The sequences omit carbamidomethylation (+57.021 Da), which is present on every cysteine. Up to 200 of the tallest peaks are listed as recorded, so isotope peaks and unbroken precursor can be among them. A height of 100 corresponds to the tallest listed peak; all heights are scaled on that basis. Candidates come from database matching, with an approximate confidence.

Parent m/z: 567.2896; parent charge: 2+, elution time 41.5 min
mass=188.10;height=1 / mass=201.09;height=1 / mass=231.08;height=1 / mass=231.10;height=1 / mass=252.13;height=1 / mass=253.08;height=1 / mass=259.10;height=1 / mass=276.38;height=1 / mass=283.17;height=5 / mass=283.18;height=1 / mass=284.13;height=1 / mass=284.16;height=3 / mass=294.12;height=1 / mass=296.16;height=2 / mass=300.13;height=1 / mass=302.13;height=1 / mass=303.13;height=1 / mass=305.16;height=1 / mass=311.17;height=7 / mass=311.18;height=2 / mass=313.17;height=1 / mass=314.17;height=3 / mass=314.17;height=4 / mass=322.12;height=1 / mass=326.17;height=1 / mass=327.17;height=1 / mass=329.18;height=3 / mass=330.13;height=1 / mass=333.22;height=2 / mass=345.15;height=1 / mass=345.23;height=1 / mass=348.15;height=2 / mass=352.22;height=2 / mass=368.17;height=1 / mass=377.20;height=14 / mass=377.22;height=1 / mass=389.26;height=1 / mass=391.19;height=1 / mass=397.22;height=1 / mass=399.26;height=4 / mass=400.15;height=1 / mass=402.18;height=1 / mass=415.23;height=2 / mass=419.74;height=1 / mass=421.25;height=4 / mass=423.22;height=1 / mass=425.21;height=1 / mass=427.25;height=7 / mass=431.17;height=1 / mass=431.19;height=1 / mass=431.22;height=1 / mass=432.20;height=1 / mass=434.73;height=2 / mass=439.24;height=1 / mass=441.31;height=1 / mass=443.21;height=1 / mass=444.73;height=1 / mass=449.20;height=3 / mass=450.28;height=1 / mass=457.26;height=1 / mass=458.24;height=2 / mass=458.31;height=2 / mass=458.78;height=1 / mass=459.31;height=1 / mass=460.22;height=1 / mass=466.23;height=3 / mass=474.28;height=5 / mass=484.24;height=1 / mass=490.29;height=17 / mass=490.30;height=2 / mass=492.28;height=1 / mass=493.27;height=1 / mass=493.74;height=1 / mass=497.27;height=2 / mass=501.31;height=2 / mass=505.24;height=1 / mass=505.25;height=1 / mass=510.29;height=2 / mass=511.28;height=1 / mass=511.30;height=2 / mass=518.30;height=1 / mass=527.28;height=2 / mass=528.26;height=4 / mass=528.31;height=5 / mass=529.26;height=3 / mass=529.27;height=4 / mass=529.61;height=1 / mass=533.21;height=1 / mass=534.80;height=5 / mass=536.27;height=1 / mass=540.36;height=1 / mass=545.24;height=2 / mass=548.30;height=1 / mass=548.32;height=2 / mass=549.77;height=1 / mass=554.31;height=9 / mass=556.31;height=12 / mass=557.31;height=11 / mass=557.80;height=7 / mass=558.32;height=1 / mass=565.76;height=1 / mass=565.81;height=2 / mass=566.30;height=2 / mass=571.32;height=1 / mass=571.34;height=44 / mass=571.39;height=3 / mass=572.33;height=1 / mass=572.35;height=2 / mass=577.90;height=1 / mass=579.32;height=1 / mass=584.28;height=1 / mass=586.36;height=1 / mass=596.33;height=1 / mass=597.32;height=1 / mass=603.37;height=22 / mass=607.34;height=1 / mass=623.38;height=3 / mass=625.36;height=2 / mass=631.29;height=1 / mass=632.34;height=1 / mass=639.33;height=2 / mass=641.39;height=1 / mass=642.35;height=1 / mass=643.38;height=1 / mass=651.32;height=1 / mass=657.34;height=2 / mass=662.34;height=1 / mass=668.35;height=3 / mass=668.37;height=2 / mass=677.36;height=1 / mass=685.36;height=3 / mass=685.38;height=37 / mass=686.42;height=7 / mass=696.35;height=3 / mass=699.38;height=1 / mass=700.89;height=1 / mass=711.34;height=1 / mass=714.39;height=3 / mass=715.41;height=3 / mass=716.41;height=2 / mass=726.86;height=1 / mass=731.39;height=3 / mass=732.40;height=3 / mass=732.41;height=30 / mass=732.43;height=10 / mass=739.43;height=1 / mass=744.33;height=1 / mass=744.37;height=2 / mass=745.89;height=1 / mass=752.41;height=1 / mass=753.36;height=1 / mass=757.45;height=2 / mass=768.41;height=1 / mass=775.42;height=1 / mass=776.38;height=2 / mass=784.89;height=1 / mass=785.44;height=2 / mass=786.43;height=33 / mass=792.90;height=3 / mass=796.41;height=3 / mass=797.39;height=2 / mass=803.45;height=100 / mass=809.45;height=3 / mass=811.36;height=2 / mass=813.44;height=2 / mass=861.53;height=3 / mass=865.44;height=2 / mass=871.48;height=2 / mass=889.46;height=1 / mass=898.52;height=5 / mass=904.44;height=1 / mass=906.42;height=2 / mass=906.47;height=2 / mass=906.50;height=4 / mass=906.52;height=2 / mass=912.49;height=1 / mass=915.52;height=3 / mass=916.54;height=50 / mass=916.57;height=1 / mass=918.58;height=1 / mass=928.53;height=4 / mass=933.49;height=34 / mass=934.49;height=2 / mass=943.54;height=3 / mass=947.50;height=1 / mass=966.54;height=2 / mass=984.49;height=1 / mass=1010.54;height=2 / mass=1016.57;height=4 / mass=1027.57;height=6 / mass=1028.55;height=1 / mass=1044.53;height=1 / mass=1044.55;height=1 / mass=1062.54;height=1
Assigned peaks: y3 (474.28), y4 (571.34), y5 (685.38), y6 (786.43), y7 (933.49), y8 (1062.54), b2 (201.09), b3 (348.15), b4 (449.20), y3-NH3 (457.26), y4-NH3 (554.31), y5-NH3 (668.35), y6-H2O (768.41), y7-H2O++ (458.24), y8-H2O (1044.53), b4-H2O (431.19), b5-H2O (545.24), int FTNP (460.22), y7 13C (934.49)
Peptide: AEFTNPWIR (near certain, 99%)
Mods: none
Formula: C53H76N14O14
Monoisotopic mass: 1132.5665 Da
Precursor error: -1.7 ppm
Cleavages seen: 6 of 8
Protein: DUF3472 domain-containing protein (D1632_14290, A0A3M7LB49)
Neutral mass: 1132.565 Da
Order not fixed by the main ion series: W7-R9

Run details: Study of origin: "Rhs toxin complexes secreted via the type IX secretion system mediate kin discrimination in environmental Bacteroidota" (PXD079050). Source organism: Chryseobacterium nematophagum. Cleaved with trypsin. Instrument: timsTOF HT.